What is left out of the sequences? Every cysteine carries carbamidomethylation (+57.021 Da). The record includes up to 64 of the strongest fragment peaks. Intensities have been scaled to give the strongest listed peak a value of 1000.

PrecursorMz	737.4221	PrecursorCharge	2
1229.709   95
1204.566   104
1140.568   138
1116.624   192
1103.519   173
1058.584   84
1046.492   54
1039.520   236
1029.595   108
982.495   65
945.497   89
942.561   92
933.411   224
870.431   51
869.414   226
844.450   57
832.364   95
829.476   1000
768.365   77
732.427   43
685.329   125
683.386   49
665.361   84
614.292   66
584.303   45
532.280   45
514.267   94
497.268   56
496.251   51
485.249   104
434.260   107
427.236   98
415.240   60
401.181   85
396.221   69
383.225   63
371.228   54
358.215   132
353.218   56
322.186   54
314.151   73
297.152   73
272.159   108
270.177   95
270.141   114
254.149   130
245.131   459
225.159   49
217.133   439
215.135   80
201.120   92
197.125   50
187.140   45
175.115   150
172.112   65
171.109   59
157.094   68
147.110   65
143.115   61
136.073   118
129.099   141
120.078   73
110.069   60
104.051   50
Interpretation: MLLSSLPGAAVTSVK, probability 99%
PTMs: none; Elemental formula: C65H116N16O20S; Calculated monoisotopic mass: 1472.8273 Da; Cleavages seen: 7 of 14; Precursor neutral mass: 1472.830 Da; Order not fixed by the main ion series: M1-L2, G8-V11, T12-K15
What each peak is:
- 104.05: imm. M
- 245.13: b(2)
- 254.15: internal-AVT-H2O
- 272.16: internal-AVT
- 358.22: b(3)
- 396.22: internal-PGAAV
- 415.24: y(9)++
- 427.24: b(4)-H2O
- 434.26: y(4)
- 497.27: internal-PGAAVT
- 514.27: b(5)-H2O
- 532.28: b(5)
- 732.43: y(8)
- 829.48: y(9)
- 942.56: y(10)
- 1029.60: y(11)
- 1116.62: y(12)
- 1229.71: y(13)

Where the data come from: This sample is of Moorella thermoacetica ATCC 39073 origin. Sample details: strain: ATCC 39073; material: spores; treatment: sporulation at 55 °C; medium: meat liver agar; extract: total spore protein extract. The protease used was trypsin. The spectra come from Exactive Plus, and fragmentation was by HCD.